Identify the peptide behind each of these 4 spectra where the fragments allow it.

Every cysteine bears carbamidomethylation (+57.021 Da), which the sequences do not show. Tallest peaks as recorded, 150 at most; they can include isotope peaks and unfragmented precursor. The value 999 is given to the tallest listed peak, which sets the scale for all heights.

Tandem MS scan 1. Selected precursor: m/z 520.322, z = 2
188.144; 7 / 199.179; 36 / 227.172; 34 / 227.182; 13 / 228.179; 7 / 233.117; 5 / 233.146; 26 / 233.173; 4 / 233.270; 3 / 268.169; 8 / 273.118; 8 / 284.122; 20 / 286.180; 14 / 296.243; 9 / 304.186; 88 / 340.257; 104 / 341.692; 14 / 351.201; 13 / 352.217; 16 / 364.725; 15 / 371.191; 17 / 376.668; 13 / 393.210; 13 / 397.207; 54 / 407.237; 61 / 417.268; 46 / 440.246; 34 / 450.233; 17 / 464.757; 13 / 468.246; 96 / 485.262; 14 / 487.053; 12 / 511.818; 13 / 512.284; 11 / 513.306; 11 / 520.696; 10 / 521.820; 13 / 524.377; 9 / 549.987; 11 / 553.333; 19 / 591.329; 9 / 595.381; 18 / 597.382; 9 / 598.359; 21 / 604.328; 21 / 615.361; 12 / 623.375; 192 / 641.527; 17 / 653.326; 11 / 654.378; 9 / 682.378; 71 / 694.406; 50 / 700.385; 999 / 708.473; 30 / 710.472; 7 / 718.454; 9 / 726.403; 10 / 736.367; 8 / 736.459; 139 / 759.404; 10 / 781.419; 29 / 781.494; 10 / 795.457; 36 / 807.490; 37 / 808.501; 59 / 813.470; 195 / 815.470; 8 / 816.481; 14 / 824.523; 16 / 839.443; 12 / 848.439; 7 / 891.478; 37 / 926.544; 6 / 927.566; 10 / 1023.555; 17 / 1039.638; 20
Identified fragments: no ion series assigned
Top candidate: none found

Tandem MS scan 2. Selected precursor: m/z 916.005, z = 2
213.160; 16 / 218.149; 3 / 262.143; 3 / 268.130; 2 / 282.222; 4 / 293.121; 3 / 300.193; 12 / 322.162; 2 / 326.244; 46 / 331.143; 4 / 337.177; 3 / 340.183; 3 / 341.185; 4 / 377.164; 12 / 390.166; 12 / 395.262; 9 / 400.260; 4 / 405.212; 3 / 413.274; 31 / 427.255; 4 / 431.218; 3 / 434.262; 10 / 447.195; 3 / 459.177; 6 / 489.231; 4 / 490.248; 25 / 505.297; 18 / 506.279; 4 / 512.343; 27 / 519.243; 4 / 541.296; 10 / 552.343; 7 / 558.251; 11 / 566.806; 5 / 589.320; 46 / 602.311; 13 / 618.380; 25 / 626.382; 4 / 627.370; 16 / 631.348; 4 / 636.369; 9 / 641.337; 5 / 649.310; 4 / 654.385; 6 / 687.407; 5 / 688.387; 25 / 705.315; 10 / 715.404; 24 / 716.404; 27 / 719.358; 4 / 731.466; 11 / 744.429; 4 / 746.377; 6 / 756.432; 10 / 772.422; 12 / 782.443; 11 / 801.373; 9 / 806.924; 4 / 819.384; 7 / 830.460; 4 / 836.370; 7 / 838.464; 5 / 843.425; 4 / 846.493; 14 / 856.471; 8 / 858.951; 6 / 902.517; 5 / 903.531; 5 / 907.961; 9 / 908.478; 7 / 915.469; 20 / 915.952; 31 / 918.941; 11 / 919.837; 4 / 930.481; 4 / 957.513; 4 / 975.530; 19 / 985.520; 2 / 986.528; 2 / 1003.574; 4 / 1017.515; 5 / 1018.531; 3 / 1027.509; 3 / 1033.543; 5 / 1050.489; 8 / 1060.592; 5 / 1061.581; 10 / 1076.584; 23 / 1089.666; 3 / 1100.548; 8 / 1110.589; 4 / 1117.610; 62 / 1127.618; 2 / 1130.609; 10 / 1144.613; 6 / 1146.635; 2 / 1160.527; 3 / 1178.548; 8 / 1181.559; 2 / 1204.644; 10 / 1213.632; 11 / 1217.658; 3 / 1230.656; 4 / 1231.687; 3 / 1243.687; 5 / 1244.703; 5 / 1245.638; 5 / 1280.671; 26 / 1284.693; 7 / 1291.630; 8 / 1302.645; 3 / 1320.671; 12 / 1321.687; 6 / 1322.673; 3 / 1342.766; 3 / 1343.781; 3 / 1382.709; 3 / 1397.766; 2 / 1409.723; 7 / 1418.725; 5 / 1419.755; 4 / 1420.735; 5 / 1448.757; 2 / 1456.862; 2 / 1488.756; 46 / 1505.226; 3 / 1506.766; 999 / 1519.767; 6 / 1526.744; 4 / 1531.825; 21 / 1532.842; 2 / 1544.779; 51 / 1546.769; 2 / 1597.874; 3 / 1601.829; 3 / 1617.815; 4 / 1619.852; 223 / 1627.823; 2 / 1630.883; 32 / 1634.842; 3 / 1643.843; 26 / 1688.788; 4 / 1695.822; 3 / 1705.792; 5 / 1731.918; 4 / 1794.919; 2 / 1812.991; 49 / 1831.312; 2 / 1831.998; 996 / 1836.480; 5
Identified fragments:
- b3, 300.193
- b4-H2O, 395.262
- b4, 413.274
- y3, 434.262
- y4, 505.297
- b5, 512.343
- y5, 618.380
- b6, 627.370
- y6, 731.466
- b8-H2O, 838.464
- y7, 846.493
- b8, 856.471
- y8-H2O, 957.513
- y8, 975.530
- b9, 985.520
- b9 M+1, 986.528
- y9, 1076.584
- b10, 1100.548
- y10, 1204.644
- b11, 1213.632
- y11-NH3, 1302.645
- b13, 1397.766
- y12, 1418.725
- y13, 1531.825
- b14, 1597.874
- y14, 1630.883
Top candidate: TVVLVDQTEDILAK[Lactyl]SK
Reliability: 0.35
Next best: TVVLVDQTEDILAKSK[Lactyl] (0.05); other (0.60)

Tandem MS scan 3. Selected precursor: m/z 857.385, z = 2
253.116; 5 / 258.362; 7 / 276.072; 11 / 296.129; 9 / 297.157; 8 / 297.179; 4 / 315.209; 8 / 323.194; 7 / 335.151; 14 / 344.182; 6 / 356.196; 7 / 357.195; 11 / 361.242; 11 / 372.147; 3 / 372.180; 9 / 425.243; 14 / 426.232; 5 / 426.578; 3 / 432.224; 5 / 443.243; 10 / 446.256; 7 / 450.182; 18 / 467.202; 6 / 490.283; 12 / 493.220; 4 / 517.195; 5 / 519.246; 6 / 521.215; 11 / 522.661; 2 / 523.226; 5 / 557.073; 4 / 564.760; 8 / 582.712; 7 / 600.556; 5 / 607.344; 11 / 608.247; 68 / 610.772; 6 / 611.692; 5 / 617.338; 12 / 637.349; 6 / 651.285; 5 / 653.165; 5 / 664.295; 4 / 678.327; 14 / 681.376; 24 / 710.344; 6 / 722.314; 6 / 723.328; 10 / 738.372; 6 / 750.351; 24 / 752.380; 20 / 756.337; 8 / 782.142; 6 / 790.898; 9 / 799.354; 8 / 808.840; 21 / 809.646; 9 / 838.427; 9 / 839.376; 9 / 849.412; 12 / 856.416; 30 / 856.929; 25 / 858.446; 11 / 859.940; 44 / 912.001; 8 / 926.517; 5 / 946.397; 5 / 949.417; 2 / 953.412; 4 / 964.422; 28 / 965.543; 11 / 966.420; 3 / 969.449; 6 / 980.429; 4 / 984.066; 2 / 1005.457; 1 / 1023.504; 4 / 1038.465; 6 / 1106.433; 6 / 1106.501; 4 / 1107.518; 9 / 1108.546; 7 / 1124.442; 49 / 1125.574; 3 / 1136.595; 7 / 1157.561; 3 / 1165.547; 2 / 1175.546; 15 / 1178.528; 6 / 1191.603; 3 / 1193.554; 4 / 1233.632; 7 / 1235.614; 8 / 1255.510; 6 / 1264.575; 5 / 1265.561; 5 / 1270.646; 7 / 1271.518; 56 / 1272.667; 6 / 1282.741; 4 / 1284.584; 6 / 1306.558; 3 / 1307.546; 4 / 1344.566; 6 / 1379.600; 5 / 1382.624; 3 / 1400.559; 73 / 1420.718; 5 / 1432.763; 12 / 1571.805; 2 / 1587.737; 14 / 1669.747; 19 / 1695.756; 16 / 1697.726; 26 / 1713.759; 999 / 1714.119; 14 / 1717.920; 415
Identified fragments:
- b2-NH3, 297.179
- y2, 335.151
- b3-H2O, 425.243
- y3, 450.182
- y4, 521.215
- y5, 608.247
- b5, 750.351
- y8, 964.422
- y9-H2O, 1106.433
- y9, 1124.442
- b9-H2O, 1175.546
- b9, 1193.554
- y10, 1271.518
- y11, 1400.559
- p, 1713.759
Top candidate: VK[hydroxyisobutyryl]EFCENLSADCR
Reliability: 0.85
Next best: other (0.15)

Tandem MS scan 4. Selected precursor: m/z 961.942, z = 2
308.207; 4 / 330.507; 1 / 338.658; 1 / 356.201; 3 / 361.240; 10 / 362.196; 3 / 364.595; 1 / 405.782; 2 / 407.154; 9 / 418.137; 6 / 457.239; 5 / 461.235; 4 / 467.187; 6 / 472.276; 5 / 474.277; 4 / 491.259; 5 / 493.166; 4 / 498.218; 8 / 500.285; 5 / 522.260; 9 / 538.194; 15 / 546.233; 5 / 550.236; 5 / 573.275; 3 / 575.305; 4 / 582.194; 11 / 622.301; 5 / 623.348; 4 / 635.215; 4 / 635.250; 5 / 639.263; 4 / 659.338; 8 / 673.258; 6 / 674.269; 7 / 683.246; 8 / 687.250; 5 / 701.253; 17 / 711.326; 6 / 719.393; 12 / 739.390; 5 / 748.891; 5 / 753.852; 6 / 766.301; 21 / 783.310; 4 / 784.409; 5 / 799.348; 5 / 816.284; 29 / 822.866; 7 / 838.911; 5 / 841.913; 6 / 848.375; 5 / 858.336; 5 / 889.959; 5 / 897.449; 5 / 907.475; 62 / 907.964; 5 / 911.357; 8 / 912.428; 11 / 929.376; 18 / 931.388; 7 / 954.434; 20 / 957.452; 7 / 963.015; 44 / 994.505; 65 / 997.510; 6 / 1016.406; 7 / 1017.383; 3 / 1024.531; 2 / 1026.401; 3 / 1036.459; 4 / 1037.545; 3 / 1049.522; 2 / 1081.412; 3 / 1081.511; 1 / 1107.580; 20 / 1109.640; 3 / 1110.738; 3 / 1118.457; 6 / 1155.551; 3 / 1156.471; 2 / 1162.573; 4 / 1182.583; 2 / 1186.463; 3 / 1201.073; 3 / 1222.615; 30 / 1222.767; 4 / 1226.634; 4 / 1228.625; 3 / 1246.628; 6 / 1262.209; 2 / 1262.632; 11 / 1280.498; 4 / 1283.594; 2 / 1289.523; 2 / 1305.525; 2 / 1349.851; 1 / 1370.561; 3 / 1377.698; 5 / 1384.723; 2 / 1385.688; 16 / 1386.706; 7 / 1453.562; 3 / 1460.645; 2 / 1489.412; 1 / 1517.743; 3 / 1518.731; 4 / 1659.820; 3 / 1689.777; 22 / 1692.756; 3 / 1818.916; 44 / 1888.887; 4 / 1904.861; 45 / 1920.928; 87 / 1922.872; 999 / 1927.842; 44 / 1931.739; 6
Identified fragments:
- y2, 361.240
- b4, 407.154
- y3-H2O, 472.276
- b5, 538.194
- b6-H2O, 683.246
- b6, 701.253
- y5, 719.393
- b7, 816.284
- y7, 907.475
- b8-H2O, 911.357
- b8, 929.376
- y8, 994.505
- b9, 1016.406
- y9, 1107.580
- b11-H2O, 1186.463
- y10, 1222.615
- b12, 1305.525
- y11, 1385.688
- p, 1922.872
Top candidate: AYGDMYDLSTSTQEK[hydroxyisobutyryl]K
Reliability: 0.40
Next best: other (0.60)

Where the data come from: The sample derives from Mus musculus. The sample was digested using trypsin. Which instrument? timsTOF Pro. Fragment m/z values are singly charged equivalents where a charge could be assigned, and as recorded otherwise.